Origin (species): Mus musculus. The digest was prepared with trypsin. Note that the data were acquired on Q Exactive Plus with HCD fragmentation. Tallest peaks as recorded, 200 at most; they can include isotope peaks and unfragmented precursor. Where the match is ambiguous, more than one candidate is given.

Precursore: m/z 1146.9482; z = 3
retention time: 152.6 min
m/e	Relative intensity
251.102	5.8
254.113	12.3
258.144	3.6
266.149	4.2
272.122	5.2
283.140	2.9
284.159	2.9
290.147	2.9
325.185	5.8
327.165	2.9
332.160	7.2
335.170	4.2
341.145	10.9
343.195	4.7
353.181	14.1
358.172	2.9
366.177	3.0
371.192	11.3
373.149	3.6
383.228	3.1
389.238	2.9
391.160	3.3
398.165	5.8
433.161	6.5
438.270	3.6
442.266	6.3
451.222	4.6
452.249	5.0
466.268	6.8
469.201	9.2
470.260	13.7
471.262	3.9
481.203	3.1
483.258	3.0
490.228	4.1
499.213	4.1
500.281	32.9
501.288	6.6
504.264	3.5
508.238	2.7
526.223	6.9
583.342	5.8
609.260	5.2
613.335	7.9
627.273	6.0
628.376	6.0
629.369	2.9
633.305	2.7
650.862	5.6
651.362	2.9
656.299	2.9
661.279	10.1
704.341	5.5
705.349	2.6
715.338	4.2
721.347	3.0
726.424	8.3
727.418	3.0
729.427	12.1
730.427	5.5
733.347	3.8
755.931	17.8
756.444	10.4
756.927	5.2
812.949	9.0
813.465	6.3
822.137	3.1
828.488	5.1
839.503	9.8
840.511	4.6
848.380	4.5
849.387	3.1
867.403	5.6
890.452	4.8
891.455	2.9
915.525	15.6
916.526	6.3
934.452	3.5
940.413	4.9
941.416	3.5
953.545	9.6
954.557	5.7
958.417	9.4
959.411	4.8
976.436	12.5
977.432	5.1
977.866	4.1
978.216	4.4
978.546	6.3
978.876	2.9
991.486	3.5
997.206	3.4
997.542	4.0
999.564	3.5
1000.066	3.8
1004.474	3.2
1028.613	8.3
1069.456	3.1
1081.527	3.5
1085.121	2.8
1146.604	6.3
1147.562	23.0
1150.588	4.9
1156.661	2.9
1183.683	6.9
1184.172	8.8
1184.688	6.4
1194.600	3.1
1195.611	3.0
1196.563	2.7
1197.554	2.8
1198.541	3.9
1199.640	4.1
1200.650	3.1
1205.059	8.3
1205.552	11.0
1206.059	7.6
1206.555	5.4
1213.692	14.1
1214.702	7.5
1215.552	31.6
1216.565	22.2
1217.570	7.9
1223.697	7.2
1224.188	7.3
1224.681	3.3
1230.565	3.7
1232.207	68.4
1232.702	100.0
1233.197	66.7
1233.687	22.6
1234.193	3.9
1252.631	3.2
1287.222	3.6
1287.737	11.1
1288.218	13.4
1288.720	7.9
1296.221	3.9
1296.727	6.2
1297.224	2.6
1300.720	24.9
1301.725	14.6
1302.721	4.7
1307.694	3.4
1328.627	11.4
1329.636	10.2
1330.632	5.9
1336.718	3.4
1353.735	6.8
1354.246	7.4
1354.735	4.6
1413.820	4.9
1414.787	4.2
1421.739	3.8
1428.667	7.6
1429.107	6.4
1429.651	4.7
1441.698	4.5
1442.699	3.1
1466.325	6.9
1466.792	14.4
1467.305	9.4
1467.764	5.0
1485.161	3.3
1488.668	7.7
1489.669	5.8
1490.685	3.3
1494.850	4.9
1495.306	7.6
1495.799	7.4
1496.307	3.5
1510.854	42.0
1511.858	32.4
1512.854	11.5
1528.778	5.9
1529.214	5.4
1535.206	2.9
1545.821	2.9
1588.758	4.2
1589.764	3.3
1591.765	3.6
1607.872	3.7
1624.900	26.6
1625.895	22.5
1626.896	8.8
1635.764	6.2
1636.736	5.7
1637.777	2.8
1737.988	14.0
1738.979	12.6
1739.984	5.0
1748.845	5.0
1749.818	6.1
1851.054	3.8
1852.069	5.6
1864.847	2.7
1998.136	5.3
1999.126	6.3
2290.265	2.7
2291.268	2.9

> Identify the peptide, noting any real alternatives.
- YSVTGPGADQPPTGIFIINPISGQLSVTKPLDR (99%)

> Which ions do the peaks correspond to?
y23²⁺ 13C	1232.702
y23²⁺	1232.207
y23²⁺ 13C2	1233.197
y14	1510.854
y4	500.281
y14 13C	1511.858
y15	1624.900
y12	1300.720
y15 13C	1625.895
y14²⁺	755.931
y8	915.525
y12 13C	1301.725
int PPTG	353.181
y11	1213.692
y16	1737.988
y16 13C	1738.979
b10	976.436
y6	729.427
y14 13C2	1512.854
b14	1328.627
y24-NH3²⁺	1287.737
int DQP	341.145
b14 13C	1329.636
b10-H2O	958.417
int PGADQ	469.201
y15²⁺	812.949
y15 13C2	1626.896
y9	1028.613
int PPTGIF	613.335
y11 13C	1214.702
y25²⁺ 13C	1354.246
y23-NH3²⁺ 13C	1224.188
y23-NH3²⁺	1223.697
b3-H2O	332.160
y22²⁺	1183.683
int PPTGI	466.268
y25²⁺	1353.735
y4 13C	501.288
y18 13C	1999.126
y8 13C	916.526
y24²⁺ 13C	1296.727
y5	628.376
b14 13C2	1330.632
b2	251.102
int INP	325.185
y12²⁺	650.862
y17 13C	1852.069
y6 13C	730.427
y18	1998.136
y7	828.488
b10 13C	977.432
y16 13C2	1739.984
y13	1413.820
y12 13C2	1302.721
b4	451.222
b9	848.380
b15	1441.698
b8-H2O	715.338
b16	1588.758
b5-H2O	490.228
y24²⁺	1296.221
y18²⁺ 13C	1000.066
y17	1851.054
b8	733.347
y15-NH3	1607.872
int IINP	438.270
y24-H2O²⁺	1287.222
int VTG	258.144
y18²⁺	999.564
b16 13C	1589.764
y23-NH3²⁺ 13C2	1224.681
b9 13C	849.387
b15 13C	1442.699
y4-NH3	483.258
y10	1156.661
int PTGIFI	629.369
int GPGA	283.140
y2	290.147
y12²⁺ 13C	651.362
b5	508.238
y24²⁺ 13C2	1297.224
Likely also present: SPSVVISDDEPGYDLDLFC[+57.0215]IPNHYAEDLEK/3 at m/z 1146.53, with b3 272.122, b4 371.192, y3 389.238, b5 470.260, y4 504.264, b6 583.342, y5 633.305, y6 704.341, y7 867.403, y8 1004.474, y12 1488.668